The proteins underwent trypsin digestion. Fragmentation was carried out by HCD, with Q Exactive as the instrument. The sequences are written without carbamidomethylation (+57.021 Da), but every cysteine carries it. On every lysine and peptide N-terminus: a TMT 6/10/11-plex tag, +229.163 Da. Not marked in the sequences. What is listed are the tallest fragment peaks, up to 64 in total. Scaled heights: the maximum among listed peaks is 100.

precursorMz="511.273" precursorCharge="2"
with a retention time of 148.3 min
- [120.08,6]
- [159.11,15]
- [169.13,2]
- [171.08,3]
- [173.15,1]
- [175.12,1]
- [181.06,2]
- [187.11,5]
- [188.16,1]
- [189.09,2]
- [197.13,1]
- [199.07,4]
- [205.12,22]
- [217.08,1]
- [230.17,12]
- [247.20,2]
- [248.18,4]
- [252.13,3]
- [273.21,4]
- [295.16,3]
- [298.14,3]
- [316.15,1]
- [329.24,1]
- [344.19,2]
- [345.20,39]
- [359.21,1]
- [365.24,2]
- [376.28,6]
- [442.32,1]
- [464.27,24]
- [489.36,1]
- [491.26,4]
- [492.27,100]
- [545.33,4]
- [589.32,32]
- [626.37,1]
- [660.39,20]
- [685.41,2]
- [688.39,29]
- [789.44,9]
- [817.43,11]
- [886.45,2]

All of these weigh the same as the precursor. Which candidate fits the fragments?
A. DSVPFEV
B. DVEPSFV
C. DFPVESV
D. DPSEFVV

It is C, DFPVESV. The number of matched b and y ions is 1 for A, 1 for B, 6 for C and 1 for D.

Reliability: 95%
Assignments: 120.08 -> imm. F, 169.13 -> int PV-CO, 187.11 -> y2-H2O, 189.09 -> int ES-CO, 197.13 -> int PV, 199.07 -> int ES-H2O, 205.12 -> y2, 217.08 -> int ES, 230.17 -> intact tag, 316.15 -> y3-H2O, 345.20 -> b1, 464.27 -> a2, 492.27 -> b2, 589.32 -> b3, 660.39 -> a4, 688.39 -> b4, 789.44 -> a5, 817.43 -> b5, 886.45 -> b6-H2O